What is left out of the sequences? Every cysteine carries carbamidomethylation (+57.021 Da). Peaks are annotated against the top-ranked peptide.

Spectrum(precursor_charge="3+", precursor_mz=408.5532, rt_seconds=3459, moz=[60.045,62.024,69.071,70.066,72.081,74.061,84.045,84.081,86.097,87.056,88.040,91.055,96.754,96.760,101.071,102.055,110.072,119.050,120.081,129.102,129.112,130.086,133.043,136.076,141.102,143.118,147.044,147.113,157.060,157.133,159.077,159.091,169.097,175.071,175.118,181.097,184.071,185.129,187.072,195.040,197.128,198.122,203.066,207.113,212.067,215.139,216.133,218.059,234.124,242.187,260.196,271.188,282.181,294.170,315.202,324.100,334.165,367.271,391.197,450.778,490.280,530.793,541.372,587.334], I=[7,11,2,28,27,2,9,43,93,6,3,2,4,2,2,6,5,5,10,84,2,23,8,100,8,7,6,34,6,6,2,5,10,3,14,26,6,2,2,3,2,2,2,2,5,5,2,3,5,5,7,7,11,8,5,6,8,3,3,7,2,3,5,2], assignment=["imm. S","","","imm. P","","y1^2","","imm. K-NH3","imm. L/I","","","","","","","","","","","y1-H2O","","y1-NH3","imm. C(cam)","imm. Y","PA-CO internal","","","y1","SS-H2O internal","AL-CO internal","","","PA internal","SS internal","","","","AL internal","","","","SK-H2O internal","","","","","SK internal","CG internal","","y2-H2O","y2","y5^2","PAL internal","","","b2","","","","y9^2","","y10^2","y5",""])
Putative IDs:
1. YCGSSKPALIK - 0.95
Modified residues: only the fixed ones; Monoisotopic mass: 1222.6380 Da; Precursor mass error: -0.2 ppm; Backbone bonds with an ion: 5 of 10; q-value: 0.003; From protein: Cubilin (TRIADDRAFT_53561, B3RPJ1); Location: 1231-1241; Neutral mass: 1222.638 Da; Stretches of unproven order: G3-K6, P7-L9

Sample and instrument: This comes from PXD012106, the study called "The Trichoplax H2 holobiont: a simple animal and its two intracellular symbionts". Biological source: Trichoplax sp. H2. The protein sample was treated with trypsin for digestion. Fragmentation: HCD; instrument: Q Exactive.